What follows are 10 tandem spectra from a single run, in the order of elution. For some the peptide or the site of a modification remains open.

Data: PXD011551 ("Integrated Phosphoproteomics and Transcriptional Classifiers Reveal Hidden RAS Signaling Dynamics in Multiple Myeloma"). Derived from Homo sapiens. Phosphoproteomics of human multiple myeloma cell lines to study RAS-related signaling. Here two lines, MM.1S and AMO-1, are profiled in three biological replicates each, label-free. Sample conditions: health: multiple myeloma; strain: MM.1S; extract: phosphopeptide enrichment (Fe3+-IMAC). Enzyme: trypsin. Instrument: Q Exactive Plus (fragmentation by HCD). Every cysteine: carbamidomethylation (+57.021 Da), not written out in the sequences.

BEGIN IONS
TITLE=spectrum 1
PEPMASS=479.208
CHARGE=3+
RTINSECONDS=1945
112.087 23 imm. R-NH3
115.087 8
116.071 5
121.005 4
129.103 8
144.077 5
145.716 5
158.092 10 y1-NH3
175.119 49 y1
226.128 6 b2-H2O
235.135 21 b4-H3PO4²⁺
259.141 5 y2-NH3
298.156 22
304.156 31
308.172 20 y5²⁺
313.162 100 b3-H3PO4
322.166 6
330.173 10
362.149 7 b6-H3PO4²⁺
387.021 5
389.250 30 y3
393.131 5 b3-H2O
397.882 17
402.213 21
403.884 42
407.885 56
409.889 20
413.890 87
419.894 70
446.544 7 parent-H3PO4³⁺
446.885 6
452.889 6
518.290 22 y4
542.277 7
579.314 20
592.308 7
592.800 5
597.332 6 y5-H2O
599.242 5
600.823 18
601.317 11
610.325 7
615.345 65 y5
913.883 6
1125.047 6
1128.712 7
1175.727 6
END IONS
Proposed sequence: RSS[Phospho]RSS[Phospho]PELTR - low, 45%; else RS[Phospho]SRSS[Phospho]PELTR - very low, 35%; else RSS[Phospho]RS[Phospho]SPELTR - very low, 5%

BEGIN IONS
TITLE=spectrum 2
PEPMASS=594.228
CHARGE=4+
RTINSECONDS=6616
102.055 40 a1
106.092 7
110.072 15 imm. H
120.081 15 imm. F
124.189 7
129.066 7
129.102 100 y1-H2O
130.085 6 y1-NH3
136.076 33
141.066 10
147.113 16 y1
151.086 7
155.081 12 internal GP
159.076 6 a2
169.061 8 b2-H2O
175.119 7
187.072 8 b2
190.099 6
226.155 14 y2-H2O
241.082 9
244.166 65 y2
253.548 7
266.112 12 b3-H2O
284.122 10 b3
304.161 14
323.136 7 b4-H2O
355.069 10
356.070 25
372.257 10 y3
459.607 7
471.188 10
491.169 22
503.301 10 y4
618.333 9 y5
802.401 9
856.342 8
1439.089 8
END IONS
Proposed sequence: EGPGEEHFEDM[Oxidation]AS[Phospho]DEDMKPK - fairly high, 90%

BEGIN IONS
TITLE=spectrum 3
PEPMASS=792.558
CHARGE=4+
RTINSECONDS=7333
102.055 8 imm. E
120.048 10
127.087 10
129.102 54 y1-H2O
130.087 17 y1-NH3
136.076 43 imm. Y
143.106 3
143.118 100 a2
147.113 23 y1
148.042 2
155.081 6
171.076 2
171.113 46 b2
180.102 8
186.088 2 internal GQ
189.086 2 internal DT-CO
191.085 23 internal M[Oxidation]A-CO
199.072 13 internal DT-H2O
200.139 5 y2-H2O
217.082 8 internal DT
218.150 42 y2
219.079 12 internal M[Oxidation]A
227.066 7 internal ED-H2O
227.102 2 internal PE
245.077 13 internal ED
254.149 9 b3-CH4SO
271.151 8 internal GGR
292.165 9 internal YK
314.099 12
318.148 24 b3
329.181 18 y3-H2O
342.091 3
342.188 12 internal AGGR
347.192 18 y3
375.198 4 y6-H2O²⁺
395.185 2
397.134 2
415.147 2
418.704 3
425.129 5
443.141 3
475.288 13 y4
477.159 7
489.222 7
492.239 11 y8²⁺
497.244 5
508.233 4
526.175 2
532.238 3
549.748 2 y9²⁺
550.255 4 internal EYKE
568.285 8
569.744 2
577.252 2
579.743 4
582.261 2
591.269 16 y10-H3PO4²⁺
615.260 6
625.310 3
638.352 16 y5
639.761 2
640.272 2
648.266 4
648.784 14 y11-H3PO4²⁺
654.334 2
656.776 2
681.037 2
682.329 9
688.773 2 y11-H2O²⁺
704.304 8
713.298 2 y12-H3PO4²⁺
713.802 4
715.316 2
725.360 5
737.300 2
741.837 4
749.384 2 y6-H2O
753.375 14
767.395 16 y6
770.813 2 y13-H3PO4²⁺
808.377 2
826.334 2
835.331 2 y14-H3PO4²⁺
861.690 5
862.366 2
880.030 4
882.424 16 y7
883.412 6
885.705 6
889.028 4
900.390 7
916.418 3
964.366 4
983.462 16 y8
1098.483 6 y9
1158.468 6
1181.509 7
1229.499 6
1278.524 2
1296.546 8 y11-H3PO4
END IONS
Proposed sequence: GLM[Oxidation]AGGRPEGQYS[Phospho]EDEDT[Phospho]DTDEYKEAK - medium, 65%; else GLM[Oxidation]AGGRPEGQY[Phospho]SEDEDT[Phospho]DTDEYKEAK - very low, 30%

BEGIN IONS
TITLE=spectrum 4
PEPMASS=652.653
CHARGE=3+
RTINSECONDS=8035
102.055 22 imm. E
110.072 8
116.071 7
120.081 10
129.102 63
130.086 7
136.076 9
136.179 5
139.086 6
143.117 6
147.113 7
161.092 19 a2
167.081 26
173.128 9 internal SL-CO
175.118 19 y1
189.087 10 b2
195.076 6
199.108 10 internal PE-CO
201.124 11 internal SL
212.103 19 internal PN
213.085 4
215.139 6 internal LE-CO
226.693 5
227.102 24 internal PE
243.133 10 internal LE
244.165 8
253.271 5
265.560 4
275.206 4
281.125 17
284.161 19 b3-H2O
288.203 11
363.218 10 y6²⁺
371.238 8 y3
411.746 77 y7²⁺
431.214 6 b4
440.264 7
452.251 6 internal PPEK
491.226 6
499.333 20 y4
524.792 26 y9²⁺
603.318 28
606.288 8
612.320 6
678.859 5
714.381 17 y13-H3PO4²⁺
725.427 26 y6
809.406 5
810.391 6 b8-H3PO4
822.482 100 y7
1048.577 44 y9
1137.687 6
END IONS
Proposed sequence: TSLEVS[Phospho]PNPEPPEKPVR - high, 99%

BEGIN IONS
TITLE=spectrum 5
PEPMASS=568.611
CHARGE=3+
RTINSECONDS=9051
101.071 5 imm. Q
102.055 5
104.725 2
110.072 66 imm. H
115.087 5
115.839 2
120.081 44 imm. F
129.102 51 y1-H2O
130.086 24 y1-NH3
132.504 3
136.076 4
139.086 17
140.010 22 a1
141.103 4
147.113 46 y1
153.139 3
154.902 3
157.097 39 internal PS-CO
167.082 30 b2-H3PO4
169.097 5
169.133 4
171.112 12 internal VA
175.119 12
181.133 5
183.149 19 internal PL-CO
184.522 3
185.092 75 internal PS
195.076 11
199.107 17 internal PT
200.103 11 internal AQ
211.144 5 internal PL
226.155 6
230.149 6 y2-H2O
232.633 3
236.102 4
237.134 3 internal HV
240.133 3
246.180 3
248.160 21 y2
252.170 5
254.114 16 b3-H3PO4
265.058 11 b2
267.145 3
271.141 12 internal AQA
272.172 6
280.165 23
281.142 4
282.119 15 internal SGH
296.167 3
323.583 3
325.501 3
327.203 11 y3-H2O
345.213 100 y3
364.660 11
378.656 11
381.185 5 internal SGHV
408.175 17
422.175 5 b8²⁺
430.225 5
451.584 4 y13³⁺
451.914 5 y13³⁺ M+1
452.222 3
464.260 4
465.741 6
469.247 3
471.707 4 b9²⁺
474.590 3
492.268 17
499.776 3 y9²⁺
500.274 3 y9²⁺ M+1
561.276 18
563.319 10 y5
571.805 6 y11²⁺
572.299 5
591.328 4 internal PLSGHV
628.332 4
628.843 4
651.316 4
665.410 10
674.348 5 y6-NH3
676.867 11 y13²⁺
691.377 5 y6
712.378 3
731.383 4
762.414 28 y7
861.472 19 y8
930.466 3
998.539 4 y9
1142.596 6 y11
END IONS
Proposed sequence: S[Phospho]PSPLSGHVAQAFPTK - medium, 80%; else SPS[Phospho]PLSGHVAQAFPTK - very low, 15%

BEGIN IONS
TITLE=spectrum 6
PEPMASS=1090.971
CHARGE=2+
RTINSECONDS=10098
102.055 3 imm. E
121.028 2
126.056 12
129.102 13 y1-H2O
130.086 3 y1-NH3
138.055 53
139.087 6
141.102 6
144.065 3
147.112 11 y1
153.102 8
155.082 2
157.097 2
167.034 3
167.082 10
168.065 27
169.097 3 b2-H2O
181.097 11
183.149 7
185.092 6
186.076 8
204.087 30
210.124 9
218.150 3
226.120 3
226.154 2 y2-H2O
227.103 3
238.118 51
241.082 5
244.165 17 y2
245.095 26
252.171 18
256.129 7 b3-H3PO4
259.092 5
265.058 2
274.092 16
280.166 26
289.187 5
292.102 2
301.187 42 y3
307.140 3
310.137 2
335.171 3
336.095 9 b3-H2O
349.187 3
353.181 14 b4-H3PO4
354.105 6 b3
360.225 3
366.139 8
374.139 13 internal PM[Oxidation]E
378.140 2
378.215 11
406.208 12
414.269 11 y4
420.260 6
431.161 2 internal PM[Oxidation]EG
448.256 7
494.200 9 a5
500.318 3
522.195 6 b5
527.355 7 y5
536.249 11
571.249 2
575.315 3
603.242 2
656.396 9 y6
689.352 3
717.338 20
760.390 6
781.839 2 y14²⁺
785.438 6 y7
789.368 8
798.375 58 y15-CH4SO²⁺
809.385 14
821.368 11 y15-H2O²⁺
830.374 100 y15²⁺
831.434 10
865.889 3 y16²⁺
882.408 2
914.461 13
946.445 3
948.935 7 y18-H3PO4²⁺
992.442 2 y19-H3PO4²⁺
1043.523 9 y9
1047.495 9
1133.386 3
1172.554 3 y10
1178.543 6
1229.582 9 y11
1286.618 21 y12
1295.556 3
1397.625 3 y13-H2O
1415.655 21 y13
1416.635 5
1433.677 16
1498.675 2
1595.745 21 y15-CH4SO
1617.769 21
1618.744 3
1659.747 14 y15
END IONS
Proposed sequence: VSS[Phospho]PAPM[Oxidation]EGGEEEEELLGPK - fairly high, 95%

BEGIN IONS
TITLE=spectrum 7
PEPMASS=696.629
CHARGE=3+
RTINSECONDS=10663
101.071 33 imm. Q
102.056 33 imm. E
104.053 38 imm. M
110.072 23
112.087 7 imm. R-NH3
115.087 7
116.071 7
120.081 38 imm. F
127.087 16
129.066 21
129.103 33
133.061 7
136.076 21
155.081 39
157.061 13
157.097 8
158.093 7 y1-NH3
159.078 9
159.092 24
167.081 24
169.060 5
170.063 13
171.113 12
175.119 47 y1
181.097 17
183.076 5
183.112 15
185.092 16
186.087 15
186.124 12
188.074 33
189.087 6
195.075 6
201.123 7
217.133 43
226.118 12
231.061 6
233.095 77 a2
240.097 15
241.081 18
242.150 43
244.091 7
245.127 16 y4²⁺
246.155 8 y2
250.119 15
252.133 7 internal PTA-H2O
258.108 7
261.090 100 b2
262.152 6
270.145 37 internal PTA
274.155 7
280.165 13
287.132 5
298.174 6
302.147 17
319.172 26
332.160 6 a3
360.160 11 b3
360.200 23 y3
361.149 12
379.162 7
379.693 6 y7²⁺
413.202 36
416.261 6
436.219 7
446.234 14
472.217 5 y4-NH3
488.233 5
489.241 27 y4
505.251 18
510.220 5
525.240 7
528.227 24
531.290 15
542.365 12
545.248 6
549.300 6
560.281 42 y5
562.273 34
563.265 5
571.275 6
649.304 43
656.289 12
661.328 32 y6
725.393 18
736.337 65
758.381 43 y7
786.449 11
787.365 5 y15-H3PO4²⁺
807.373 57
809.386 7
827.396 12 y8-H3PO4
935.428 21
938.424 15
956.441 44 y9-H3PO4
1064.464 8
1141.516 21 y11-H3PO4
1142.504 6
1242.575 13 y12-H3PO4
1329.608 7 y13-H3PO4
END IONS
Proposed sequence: MEVGPFSTGQES[Phospho]PTAENAR - high, 99%

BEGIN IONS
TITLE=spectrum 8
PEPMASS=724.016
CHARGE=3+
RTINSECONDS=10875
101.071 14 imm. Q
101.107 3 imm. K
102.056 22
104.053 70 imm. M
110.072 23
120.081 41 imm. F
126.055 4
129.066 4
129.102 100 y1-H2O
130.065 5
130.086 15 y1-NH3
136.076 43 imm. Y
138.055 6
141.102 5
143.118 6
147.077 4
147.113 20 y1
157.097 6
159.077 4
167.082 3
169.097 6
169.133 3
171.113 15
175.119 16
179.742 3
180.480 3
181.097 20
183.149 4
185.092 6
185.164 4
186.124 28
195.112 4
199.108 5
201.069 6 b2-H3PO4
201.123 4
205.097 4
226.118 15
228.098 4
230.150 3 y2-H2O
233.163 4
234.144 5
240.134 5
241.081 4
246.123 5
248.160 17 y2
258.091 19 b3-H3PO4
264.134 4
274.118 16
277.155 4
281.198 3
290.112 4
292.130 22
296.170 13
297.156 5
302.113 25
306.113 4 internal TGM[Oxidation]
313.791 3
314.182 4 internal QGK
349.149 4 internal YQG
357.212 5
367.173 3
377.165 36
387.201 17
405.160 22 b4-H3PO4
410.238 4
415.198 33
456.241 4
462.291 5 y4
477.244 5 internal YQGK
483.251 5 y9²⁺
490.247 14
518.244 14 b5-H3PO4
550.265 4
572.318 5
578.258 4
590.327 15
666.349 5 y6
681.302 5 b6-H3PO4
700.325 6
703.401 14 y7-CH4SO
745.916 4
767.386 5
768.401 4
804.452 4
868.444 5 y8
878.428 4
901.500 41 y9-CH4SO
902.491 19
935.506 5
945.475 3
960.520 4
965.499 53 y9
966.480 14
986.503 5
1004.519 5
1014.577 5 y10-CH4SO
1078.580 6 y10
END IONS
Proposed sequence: MS[Phospho]GFIYQGKLPTTGM[Oxidation]TITK - high, 98%

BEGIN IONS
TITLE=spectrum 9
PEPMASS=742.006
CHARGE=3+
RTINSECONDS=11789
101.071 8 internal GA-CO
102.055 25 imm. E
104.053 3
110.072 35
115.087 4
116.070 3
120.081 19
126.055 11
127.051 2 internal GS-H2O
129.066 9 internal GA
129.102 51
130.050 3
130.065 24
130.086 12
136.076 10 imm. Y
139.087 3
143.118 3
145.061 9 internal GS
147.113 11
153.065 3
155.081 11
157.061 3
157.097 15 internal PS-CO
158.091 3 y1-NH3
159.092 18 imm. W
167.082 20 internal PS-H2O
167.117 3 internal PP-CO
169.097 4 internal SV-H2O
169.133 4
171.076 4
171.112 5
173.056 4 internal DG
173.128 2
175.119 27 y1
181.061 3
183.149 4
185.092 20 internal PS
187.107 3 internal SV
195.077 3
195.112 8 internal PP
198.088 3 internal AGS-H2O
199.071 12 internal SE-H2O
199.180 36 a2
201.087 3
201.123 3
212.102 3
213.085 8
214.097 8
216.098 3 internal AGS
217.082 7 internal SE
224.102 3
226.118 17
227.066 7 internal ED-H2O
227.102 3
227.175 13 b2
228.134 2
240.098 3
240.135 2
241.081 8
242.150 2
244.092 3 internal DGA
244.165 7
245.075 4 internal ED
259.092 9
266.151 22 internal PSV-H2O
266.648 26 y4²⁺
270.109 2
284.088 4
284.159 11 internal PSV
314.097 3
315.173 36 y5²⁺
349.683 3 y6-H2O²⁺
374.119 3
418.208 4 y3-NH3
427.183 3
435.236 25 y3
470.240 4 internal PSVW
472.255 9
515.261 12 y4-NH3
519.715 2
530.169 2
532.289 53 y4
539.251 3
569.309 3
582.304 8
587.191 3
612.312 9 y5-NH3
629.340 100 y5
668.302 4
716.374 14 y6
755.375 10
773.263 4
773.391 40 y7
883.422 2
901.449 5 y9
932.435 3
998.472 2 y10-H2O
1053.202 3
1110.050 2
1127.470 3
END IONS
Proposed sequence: LLPSVWSES[Phospho]EDGAGSPPPYR - low, 40%; else LLPSVWS[Phospho]ESEDGAGSPPPYR - very low, 30%; else LLPS[Phospho]VWSESEDGAGSPPPYR - very low, 20%

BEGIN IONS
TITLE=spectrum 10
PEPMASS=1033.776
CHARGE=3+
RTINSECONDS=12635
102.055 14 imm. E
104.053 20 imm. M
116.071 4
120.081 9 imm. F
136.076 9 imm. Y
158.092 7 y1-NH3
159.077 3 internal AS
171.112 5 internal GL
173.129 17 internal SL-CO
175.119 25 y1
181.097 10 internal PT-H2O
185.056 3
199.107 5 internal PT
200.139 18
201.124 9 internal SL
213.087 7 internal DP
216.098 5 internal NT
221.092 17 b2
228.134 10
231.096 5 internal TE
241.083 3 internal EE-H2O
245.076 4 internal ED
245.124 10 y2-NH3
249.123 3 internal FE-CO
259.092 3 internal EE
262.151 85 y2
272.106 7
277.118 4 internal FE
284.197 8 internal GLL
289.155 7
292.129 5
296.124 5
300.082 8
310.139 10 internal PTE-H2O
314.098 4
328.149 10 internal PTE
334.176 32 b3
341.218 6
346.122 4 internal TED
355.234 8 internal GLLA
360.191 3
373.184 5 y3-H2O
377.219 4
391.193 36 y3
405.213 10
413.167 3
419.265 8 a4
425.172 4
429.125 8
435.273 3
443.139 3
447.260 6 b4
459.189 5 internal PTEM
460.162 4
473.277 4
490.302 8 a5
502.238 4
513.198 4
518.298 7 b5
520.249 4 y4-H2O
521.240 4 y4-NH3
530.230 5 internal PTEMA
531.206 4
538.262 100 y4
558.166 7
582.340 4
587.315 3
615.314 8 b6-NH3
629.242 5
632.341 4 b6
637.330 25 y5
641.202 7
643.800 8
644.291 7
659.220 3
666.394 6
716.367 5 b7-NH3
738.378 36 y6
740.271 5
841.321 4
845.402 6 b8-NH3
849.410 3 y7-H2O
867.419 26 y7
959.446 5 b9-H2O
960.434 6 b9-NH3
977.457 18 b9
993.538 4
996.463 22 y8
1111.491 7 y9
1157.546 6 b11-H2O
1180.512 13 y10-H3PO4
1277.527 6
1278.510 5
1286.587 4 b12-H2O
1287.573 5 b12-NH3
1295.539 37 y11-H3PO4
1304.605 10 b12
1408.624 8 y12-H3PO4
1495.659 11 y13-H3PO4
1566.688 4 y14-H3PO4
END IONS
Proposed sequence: YGLLANTEDPTEMASLDS[Phospho]DEETVFESR - high, 99%